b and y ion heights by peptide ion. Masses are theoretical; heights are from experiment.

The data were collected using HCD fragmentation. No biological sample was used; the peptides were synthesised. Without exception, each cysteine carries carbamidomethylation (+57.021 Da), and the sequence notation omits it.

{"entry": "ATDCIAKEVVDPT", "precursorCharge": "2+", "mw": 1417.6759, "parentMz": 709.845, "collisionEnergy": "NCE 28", "mz": [120.066,173.092,217.118,288.119,332.145,431.214,445.208,448.150,494.742,561.234,601.790,632.271,760.366,787.420,858.457,889.408,971.541,988.477,1087.545,1131.571,1202.572], "intensity": [2,2,100,1,24,1,2,4,1,5,2,5,3,2,6,12,2,16,19,2,44], "ann": ["y1+","b2+","y2+","b3+","y3+","y4+","b8++","b4+","b9++","b5+","b11++","b6+","b7+","y7+","y8+","b8+","y9+","b9+","b10+","y10+","b11+"]}

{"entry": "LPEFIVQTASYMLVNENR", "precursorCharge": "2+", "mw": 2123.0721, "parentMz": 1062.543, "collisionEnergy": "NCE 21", "mz": [532.247,600.339,699.408,875.440,1125.536,1196.573,1297.620,1425.679,1524.748], "intensity": [100,33,33,33,67,33,33,67,67], "ann": ["y4+","b5+","b6+","y7+","y9+","y10+","y11+","y12+","y13+"]}

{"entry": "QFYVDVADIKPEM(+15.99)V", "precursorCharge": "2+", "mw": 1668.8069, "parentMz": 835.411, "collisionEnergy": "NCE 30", "mz": [265.122,276.134,394.164,439.198,491.217,538.266,616.316,619.312,653.293,732.396,752.361,776.871,847.423,918.460,938.425,1017.529,1132.555,1231.624,1394.687], "intensity": [19,59,11,55,100,7,2,42,8,36,4,2,18,42,2,15,32,16,12], "ann": ["y2+","b2+","y3+","b3+","y4+","b4+","y11++","y5+","b5+","y6+","b6+","b13++","y7+","y8+","b8+","y9+","y10+","y11+","y12+"]}

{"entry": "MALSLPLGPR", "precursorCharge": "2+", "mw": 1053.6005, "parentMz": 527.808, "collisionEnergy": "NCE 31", "mz": [175.119,203.085,270.169,316.169,326.711,329.193,403.201,426.769,442.277,516.285,539.330,652.414,739.446,852.530,923.567], "intensity": [1,47,7,13,5,5,9,2,3,1,100,22,78,58,25], "ann": ["y1+","b2+","y5++","b3+","y6++","y3+","b4+","y8++","y4+","b5+","y5+","y6+","y7+","y8+","y9+"]}

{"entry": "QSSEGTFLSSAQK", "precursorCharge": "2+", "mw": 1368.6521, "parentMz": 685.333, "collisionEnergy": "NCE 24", "mz": [147.113,216.098,275.171,303.130,346.208,432.173,433.241,520.273,633.357,780.425,881.473,938.494,1067.537,1154.569,1241.601], "intensity": [18,47,12,6,12,12,35,100,76,88,29,88,24,59,18], "ann": ["y1+","b2+","y2+","b3+","y3+","b4+","y4+","y5+","y6+","y7+","y8+","y9+","y10+","y11+","y12+"]}

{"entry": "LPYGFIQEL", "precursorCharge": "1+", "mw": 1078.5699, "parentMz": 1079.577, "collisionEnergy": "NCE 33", "mz": [132.102,211.144,374.207,389.203,431.229,578.297,691.381,819.440,948.483,966.493], "intensity": [8,22,12,14,35,100,25,10,9,14], "ann": ["y1+","b2+","b3+","y3+","b4+","b5+","b6+","b7+","b8+","y8+"]}

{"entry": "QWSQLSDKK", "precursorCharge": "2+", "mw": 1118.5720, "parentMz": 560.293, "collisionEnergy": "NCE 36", "mz": [147.113,275.208,315.145,390.235,402.177,403.224,477.267,487.241,496.264,530.236,590.351,718.409,805.441,973.474,991.521], "intensity": [40,99,8,14,13,7,58,10,2,2,52,13,100,7,13], "ann": ["y1+","y2+","b2+","y3+","b3+","y7++","y4+","b8++","y8++","b4+","y5+","y6+","y7+","b8+","y8+"]}

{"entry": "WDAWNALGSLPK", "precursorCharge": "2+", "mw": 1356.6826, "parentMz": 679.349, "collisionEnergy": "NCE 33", "mz": [147.113,244.166,302.114,357.250,373.151,444.282,493.277,501.303,559.230,614.387,673.273,685.424,744.310,799.467,857.394,985.547,1056.584,1171.611,1211.584], "intensity": [10,100,68,14,49,10,3,40,5,32,3,32,2,56,1,29,31,20,2], "ann": ["y1+","y2+","b2+","y3+","b3+","y4+","y9++","y5+","b4+","y6+","b5+","y7+","b6+","y8+","b7+","y9+","y10+","y11+","b11+"]}

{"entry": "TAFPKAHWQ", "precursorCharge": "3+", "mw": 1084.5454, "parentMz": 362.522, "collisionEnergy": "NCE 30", "mz": [147.076,173.092,333.156,335.177,383.703,457.238,470.215,492.756,541.252,669.347,753.404,766.399], "intensity": [28,16,21,4,100,12,12,3,18,21,2,52], "ann": ["y1+","b2+","y2+","y5++","y6++","y7++","y3+","y8++","y4+","y5+","b7+","y6+"]}

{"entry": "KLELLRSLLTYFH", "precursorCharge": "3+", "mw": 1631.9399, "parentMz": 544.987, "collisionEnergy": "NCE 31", "mz": [156.077,242.186,303.145,466.208,477.311,567.256,575.324,584.377,631.866,665.908,680.340,696.388,739.443,752.930,1167.746,1330.809], "intensity": [100,8,26,5,4,9,4,12,14,15,4,77,9,85,4,5], "ann": ["y1+","b2+","y2+","y3+","b8++","y4+","y9++","b10++","y10++","b11++","y5+","y11++","b12++","y12++","b10+","b11+"]}

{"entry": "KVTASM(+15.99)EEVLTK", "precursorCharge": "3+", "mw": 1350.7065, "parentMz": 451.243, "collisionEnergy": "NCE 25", "mz": [147.113,228.171,230.660,248.160,295.181,317.665,329.218,359.703,361.245,382.186,400.255,446.708,460.313,476.736,487.287,496.242,512.255,552.784,562.779,589.356,603.308,612.313,634.323,718.398,763.365,865.434,892.408,952.466,991.477,1104.561], "intensity": [41,11,3,56,1,10,14,2,57,14,35,16,91,13,45,4,3,1,6,68,12,4,25,100,27,6,17,4,9,2], "ann": ["y1+","b2+","y4++","y2+","y5++","b6++","b3+","y6++","y3+","b7++","b4+","b8++","y4+","y8++","b5+","b9++","y9++","b10++","y10++","y5+","b11++","y11++","b6+","y6+","b7+","y7+","b8+","y8+","b9+","b10+"]}